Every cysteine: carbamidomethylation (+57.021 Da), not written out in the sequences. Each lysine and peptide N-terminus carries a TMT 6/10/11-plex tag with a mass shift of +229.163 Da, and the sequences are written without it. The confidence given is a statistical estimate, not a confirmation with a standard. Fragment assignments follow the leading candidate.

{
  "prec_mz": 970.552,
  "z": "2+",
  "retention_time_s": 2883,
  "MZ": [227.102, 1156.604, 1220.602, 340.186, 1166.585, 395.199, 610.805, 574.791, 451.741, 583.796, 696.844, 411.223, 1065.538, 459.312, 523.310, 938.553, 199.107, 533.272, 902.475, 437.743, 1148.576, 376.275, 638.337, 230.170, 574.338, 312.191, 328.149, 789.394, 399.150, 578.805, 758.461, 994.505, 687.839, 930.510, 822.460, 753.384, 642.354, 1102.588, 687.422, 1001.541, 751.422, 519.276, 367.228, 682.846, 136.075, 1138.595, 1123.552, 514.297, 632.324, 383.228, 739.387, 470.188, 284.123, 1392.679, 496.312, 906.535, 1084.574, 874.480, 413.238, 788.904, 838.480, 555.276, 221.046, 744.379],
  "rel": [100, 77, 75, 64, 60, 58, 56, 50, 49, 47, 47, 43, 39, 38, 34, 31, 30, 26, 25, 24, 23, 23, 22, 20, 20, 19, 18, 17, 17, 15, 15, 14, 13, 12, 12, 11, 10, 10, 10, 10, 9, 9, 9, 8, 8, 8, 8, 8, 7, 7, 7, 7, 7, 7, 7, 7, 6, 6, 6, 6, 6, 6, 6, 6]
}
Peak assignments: 459.312 -> y2-CH4SO, 523.310 -> y2, 938.553 -> p-CH4SO^2, 902.475 -> b6-NH3, 376.275 -> y1, 230.170 -> cleaved tag, 136.075 -> immonium Y
Top hit: LEAVNYLQGISM[Oxidation]K
Match confidence: 0.60
Observed mass: 1939.089 Da

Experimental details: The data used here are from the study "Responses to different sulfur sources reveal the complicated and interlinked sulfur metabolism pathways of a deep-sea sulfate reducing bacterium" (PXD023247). Species of origin: Oceanidesulfovibrio marinus. Conditions of this sample: run type: fraction series; strain: CS1; material: cells. Peptides were generated by digestion with trypsin. Peptides were fragmented with HCD and the spectra were recorded on Q Exactive Plus.